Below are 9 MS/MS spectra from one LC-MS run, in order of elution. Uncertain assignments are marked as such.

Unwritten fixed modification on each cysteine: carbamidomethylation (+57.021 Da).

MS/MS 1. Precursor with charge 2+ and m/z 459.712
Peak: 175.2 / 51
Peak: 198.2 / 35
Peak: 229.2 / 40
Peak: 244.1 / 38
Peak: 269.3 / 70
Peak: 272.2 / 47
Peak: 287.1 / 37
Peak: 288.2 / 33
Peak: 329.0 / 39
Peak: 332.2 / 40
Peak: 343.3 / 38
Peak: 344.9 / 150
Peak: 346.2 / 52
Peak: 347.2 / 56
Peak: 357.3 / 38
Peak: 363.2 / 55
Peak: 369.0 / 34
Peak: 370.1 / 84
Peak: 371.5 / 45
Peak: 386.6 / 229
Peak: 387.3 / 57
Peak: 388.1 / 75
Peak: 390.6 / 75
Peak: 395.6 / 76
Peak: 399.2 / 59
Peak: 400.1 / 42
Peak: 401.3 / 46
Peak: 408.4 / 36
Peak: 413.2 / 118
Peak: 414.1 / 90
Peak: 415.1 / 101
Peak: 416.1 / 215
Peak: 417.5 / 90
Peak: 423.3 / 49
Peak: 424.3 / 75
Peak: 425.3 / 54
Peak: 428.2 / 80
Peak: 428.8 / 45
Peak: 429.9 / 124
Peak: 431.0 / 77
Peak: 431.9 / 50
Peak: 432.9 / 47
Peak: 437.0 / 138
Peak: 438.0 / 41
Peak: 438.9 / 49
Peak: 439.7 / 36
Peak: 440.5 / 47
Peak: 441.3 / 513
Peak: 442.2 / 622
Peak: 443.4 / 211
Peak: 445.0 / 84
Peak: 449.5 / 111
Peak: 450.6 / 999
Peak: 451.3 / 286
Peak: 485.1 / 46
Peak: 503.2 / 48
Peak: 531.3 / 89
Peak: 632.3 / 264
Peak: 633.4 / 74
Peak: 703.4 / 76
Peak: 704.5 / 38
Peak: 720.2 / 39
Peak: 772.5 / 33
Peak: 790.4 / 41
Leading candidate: AGSATDPDGK [0.95]
Measured neutral mass: 917.409 Da
Ion assignments: {"b3-H2O": 198.2, "b4-H2O": 269.3, "b4": 287.1, "b5-H2O": 370.1, "b5": 388.1, "y4-NH3": 399.2, "y4": 416.1, "prec-H2O++": 450.6, "b6-H2O": 485.1, "b6": 503.2, "y5": 531.3, "y6": 632.3, "y6 M+1": 633.4, "y7": 703.4, "y7 M+1": 704.5, "y8": 790.4}

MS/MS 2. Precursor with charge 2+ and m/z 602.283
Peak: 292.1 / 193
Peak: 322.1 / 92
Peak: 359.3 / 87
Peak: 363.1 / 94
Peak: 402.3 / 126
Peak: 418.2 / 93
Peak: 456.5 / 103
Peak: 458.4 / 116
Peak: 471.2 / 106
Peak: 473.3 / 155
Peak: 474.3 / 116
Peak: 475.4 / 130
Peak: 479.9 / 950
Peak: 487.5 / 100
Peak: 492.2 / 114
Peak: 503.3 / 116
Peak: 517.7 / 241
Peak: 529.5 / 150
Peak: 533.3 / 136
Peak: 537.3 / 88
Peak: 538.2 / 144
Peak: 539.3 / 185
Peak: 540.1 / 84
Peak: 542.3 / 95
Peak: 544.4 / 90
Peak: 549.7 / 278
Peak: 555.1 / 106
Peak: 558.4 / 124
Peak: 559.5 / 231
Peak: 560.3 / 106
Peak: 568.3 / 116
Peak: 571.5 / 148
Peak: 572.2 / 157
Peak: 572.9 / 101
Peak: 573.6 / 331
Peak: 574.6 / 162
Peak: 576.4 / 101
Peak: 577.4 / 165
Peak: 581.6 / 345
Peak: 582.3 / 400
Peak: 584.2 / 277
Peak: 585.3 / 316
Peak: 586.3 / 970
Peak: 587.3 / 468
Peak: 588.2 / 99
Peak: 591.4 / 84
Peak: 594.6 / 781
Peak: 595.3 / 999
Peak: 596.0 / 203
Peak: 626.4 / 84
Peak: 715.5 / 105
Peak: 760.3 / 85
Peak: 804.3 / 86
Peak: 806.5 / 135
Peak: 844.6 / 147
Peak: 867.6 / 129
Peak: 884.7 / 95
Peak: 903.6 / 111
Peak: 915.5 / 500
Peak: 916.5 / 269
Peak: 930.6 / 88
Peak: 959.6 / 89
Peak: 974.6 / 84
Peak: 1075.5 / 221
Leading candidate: no reliable match
Measured neutral mass: 1202.551 Da

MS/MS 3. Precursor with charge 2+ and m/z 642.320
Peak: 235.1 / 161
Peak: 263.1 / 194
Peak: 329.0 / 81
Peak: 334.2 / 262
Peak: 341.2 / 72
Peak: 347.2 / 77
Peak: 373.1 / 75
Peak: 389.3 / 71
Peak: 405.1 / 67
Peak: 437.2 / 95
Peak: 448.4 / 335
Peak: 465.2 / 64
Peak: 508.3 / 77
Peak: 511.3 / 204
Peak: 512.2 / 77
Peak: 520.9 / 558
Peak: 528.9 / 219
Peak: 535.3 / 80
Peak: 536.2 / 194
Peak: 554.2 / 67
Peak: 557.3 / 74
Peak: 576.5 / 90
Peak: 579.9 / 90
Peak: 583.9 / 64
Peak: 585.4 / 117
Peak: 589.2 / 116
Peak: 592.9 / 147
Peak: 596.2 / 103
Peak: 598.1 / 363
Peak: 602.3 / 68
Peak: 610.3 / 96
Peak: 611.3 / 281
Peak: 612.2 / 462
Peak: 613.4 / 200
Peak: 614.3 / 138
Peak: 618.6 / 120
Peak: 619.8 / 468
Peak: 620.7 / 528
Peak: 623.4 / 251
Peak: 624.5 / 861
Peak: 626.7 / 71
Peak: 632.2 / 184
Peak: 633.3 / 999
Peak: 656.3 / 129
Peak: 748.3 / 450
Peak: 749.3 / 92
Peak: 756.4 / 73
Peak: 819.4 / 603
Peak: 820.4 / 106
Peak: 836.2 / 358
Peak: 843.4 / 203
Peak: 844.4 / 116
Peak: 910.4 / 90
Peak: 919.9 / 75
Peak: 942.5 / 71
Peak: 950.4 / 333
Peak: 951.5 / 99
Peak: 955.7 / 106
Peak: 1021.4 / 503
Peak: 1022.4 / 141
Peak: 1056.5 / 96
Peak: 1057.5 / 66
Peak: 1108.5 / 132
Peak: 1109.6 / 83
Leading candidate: unassigned
Measured neutral mass: 1282.625 Da

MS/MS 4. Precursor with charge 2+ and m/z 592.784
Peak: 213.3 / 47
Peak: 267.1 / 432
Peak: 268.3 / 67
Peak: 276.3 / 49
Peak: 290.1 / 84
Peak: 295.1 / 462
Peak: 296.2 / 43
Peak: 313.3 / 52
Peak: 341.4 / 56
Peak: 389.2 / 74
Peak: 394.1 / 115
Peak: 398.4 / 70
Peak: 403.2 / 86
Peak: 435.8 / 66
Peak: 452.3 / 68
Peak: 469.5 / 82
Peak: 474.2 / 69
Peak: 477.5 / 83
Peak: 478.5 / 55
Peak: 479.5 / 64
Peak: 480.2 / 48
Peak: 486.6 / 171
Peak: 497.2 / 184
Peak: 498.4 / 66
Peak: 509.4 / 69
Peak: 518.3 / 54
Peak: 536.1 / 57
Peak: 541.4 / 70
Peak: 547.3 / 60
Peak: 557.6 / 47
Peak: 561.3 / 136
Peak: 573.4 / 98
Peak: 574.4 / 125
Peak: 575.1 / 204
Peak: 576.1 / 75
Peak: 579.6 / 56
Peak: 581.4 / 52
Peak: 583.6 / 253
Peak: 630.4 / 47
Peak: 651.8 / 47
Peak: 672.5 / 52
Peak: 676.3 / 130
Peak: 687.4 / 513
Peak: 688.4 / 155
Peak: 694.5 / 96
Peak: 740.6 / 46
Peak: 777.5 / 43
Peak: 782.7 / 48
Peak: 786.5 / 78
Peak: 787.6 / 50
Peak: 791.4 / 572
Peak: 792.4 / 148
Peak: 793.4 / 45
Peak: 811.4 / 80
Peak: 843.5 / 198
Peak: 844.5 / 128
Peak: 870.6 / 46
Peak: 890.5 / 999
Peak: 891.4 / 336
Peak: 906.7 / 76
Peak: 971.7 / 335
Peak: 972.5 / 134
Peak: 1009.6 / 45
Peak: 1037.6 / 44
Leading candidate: PDDYLTFWK [0.15] / FFVESERDR [0.10]
Measured neutral mass: 1183.553 Da
Ion assignments, taking the likeliest candidate: {"y3": 480.2, "y7++": 486.6, "y4": 581.4, "prec-H2O++": 583.6, "y5-H2O": 676.3, "b6-H2O": 687.4, "b6-H2O M+1": 688.4, "y5": 694.5}

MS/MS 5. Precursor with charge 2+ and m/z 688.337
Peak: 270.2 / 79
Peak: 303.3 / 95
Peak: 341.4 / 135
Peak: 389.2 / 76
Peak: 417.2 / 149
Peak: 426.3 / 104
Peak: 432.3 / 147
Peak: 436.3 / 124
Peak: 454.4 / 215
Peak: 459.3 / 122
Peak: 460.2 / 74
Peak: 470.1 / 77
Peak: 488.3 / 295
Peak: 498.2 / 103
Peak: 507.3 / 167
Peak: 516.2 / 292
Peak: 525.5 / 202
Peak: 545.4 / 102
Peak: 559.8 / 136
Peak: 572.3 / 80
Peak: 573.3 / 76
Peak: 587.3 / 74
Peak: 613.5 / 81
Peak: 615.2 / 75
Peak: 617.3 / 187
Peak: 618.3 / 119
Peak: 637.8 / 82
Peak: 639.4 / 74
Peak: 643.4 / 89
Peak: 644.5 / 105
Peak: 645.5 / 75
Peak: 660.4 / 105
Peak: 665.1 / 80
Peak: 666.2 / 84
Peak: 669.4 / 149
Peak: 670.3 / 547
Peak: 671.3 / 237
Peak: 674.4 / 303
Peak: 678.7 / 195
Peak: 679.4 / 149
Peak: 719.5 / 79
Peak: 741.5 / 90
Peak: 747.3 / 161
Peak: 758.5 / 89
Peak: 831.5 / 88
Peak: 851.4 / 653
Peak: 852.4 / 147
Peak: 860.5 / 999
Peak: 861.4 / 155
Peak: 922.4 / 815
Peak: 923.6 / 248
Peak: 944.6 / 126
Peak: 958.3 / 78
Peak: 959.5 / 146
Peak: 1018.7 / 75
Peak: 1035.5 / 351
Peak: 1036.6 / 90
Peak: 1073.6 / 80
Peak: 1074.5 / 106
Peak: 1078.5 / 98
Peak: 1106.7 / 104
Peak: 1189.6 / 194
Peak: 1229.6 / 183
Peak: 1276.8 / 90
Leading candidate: VSDDVWEIEGVK [0.99]
Measured neutral mass: 1374.659 Da
Ion assignments: {"y3": 303.3, "a4": 389.2, "b4": 417.2, "y4": 432.3, "a5": 488.3, "b5-H2O": 498.2, "b5": 516.2, "y5": 545.4, "y6": 674.4, "prec-H2O++": 679.4, "y7": 860.5, "y7 M+1": 861.4, "y8": 959.5, "b9": 1073.6, "y9": 1074.5, "y10": 1189.6, "b11": 1229.6}

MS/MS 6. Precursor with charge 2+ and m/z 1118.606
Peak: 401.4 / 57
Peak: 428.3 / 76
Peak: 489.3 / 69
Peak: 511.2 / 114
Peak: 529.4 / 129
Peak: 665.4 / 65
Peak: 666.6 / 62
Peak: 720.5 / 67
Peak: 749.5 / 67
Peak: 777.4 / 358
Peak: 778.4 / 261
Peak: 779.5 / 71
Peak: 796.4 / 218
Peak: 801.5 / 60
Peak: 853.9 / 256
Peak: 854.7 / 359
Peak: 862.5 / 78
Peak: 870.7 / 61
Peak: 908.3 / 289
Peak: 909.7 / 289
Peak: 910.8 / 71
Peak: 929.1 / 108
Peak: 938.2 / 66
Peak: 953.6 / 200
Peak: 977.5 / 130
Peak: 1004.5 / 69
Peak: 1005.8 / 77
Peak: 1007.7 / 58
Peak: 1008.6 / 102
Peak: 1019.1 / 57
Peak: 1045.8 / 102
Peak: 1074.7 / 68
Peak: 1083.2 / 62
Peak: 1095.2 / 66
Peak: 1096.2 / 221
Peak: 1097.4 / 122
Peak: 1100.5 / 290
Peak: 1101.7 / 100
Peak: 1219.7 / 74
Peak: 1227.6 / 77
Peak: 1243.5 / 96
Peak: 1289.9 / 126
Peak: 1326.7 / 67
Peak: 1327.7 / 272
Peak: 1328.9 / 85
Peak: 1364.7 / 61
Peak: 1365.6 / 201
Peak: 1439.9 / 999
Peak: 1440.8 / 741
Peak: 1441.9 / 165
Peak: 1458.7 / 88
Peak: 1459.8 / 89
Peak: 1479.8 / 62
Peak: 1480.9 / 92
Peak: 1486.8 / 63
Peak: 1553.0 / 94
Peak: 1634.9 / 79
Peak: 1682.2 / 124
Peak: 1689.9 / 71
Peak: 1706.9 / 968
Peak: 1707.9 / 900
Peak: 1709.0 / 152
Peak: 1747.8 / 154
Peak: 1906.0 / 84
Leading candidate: no reliable match
Measured neutral mass: 2235.197 Da

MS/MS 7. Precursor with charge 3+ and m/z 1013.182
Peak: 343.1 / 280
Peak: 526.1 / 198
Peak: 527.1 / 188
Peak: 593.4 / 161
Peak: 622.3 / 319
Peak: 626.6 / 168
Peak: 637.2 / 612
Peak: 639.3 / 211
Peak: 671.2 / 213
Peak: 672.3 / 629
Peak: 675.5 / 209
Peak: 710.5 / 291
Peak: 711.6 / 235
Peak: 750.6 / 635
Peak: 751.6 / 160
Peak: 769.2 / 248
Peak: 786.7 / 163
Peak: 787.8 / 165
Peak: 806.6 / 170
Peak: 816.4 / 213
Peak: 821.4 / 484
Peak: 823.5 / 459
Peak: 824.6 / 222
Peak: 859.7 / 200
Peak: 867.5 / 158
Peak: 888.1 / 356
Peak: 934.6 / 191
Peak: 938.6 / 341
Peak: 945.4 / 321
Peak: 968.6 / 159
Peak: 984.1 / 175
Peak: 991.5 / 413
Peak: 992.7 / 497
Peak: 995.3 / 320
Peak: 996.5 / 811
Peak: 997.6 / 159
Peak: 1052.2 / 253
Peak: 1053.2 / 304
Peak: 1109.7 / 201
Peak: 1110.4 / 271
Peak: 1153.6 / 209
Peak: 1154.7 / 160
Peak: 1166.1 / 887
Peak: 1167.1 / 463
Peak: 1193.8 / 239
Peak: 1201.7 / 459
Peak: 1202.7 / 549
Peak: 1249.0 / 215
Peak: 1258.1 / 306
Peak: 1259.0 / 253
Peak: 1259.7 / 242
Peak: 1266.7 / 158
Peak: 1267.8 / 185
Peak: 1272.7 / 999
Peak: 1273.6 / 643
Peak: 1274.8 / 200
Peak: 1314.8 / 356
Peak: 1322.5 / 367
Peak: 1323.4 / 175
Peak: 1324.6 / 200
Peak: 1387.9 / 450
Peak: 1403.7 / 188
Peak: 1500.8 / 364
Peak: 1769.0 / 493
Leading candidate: unknown
Measured neutral mass: 3036.524 Da

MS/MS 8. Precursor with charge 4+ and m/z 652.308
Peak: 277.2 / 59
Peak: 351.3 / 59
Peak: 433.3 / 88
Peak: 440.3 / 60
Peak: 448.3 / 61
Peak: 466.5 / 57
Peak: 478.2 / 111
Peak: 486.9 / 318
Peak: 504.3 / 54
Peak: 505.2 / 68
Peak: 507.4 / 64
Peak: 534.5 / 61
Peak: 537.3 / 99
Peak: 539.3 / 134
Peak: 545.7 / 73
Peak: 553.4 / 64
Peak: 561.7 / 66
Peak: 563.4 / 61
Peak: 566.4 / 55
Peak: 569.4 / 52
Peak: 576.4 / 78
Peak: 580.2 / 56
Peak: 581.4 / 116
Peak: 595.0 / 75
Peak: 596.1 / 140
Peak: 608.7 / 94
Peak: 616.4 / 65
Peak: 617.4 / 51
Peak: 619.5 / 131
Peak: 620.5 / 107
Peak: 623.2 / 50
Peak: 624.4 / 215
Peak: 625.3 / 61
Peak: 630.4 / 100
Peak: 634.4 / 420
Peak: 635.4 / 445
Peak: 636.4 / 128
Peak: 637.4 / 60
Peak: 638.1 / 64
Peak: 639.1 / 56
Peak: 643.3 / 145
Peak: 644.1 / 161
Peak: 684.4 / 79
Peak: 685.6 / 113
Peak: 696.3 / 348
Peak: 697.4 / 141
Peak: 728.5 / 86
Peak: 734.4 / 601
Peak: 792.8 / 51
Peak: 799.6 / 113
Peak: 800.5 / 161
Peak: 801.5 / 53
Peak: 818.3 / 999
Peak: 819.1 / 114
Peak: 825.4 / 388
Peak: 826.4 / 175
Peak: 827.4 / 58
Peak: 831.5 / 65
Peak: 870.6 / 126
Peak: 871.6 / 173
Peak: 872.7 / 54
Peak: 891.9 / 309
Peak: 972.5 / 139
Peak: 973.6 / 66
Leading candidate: no peptide assigned
Measured neutral mass: 2605.203 Da

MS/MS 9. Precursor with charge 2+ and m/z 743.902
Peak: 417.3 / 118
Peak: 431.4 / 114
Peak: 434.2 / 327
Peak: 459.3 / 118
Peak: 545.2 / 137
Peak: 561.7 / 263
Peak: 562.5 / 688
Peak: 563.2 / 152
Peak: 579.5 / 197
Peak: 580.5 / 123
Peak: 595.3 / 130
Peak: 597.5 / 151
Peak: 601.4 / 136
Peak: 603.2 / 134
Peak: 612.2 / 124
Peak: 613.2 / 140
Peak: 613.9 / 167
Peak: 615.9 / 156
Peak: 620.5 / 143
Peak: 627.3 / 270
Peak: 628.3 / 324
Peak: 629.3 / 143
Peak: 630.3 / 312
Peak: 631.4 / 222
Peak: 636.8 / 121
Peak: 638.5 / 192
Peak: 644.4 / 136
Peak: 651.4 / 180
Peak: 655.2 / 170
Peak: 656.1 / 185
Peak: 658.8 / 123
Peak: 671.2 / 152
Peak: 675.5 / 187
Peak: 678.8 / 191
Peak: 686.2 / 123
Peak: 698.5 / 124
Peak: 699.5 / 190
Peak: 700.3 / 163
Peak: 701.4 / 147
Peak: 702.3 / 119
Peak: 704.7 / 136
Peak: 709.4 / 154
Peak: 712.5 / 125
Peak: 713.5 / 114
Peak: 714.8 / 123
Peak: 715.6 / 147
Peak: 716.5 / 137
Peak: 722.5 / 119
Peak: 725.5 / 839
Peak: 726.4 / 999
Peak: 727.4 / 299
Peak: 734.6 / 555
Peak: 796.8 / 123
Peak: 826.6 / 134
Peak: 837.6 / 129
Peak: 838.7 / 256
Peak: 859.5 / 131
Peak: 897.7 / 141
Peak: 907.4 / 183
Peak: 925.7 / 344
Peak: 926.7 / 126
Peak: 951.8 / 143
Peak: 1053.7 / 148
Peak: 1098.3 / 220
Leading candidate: none found
Measured neutral mass: 1485.789 Da

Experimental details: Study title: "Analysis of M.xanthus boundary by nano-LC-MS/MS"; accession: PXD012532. Derived from Myxococcus xanthus DK 1622. Proteomics of Myxococcus xanthus colony boundaries formed between wild-type DK1622 and the incompatible immunity mutant ΔMXAN_0049 on agar plates. Cells from the boundary zone are compared with cells from non-boundary interaction zones (DK1622 against DK1622 and ΔMXAN_0049 against ΔMXAN_0049), with three biological replicates each. Experimental condition: strain: DK1622; material: colony cells from interaction zone; medium: CTT agar (1.5%); pairing: wild type with wild type (non-boundary); genotype: wild type. Proteolytic enzyme: trypsin. Run on LTQ Orbitrap Velos, fragmented with CID. Fragment masses are of low resolution, good to about 0.5 m/z.